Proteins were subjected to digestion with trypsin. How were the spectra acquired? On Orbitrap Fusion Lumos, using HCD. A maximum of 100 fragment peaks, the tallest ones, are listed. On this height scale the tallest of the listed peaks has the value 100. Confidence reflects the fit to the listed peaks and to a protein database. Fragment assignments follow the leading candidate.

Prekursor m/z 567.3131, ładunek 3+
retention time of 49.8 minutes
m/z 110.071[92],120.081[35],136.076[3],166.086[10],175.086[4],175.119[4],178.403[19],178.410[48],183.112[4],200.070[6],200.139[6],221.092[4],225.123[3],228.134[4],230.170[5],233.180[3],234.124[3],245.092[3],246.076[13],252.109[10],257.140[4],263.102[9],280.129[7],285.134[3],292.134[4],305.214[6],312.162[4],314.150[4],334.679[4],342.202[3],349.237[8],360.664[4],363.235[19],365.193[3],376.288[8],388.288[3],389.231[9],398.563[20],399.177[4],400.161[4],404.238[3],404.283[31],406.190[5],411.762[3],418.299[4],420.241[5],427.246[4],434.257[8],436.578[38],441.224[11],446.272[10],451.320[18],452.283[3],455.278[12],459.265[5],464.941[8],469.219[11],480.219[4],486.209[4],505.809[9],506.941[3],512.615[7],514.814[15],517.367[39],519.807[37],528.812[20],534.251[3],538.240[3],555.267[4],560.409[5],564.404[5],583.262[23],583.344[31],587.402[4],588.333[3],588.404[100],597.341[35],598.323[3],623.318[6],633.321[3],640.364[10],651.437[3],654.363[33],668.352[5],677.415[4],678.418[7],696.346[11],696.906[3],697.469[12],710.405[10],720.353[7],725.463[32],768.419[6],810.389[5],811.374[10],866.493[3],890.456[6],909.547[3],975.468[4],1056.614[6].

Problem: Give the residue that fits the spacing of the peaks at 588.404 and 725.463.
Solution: The step is 137.059; histidine (H) has residue mass 137.059 and matches it.

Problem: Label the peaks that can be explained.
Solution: y1 +F (166.086), y2 +N (280.129), y8 (975.468), b1 +[+304.2071]-V (404.283), b2 +I (517.367), b3 +A (588.404), b4 +H (725.463), b4 2+ (363.235), b5 2+ +P (411.762), b6 +S (909.547), b6 2+ (455.278), b7 +F (1056.614), b7 2+ (528.812), b8 2+ +H (597.341), b9 2+ +N (654.363), y2-NH3 (263.102), y5-NH3 2+ (314.150), b6-H2O 2+ (446.272), b7-H2O 2+ (519.807), b8-H2O 2+ (588.333), a1 (376.288), a3 (560.409), a4 (697.469), int(NI-CO) (200.139), int(NI) (228.134), int(HN) (252.109), int(FH-CO) (257.140), int(FH) (285.134), int(HNI) (365.193), int(FHN) (399.177), int(HPSF) (469.219), int(SFHN) (486.209), int(PSFHN) (583.262), int(PSFHNI) (696.346), immonium H (110.071), immonium F (120.081), cleaved tag (305.214)

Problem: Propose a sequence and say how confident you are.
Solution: [+304.2071]-VIAHPSFHNINF - 99%

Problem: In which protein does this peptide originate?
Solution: Transcription elongation factor SPT6 (SUPT6H, Q7KZ85), residues 1329 to 1340.

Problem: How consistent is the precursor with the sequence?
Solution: The m/z calculates to 567.3128, so the error is +0.5 ppm.

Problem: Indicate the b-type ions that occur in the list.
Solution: b1, b2, b3, b4, b5, b6, b7, b8 and b9.

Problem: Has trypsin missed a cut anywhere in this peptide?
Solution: None were missed.